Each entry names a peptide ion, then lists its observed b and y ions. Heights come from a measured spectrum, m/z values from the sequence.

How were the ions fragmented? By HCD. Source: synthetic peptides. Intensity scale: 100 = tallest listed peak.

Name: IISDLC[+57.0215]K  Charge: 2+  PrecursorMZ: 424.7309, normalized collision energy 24
227.175 14 b2
307.143 7 y2
368.189 1 y6^2
420.228 7 y3
535.254 3 y4
622.286 100 y5
735.371 20 y6

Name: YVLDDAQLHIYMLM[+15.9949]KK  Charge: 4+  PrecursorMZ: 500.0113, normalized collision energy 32
147.113 16 y1
263.139 41 b2
275.208 11 y2
422.243 11 y3
491.250 2 b4
535.327 9 y4
540.291 20 y8^2
578.969 4 y14^3
596.833 14 y9^2
660.862 9 y10^2
666.368 9 y5
696.381 30 y11^2
753.894 55 y12^2
811.407 100 y13^2
829.431 21 y6
867.950 9 y14^2
942.515 12 y7
1079.574 12 y8
1192.658 5 y9

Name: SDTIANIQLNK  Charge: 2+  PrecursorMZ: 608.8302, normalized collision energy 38
147.113 24 y1
203.066 94 b2
261.156 67 y2
304.114 94 b3
374.240 60 y3
417.198 6 b4
488.235 3 b5
502.298 38 y4
602.278 2 b6
615.382 24 y5
715.362 3 b7
729.425 34 y6
800.462 100 y7
913.547 17 y8
1014.594 5 y9

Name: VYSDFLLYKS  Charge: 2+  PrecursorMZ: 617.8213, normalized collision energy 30
106.050 10 y1
234.145 100 y2
263.139 5 b2
312.192 3 y5^2
350.171 13 b3
397.208 87 y3
465.198 15 b4
510.292 64 y4
612.266 10 b5
623.376 41 y5
725.350 10 b6
770.445 72 y6
838.435 5 b7
885.472 85 y7

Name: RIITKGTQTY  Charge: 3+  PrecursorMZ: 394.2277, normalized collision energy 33
182.081 100 y1
270.192 58 b2
283.129 18 y2
335.224 8 b6^2
383.277 56 b3
385.748 23 b7^2
449.777 5 b8^2
484.324 65 b4
612.419 34 b5
669.441 13 b6
770.488 6 b7

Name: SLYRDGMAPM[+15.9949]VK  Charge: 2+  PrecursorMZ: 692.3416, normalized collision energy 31
147.113 6 y1
246.181 5 y2
490.269 5 y4
496.237 3 b9^2
569.755 1 b10^2
635.315 2 b5
692.336 100 b6
823.377 3 b7
894.414 17 b8
1138.502 3 b10
1237.570 2 b11

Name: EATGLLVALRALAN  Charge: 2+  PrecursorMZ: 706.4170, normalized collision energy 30
133.061 22 y1
204.098 30 y2
472.240 23 b5
544.320 27 y5
585.324 19 b6
657.404 39 y6
728.441 89 y7
827.510 100 y8
940.594 82 y9
1053.678 16 y10
1095.652 16 b11
1110.699 20 y11
1208.736 21 b12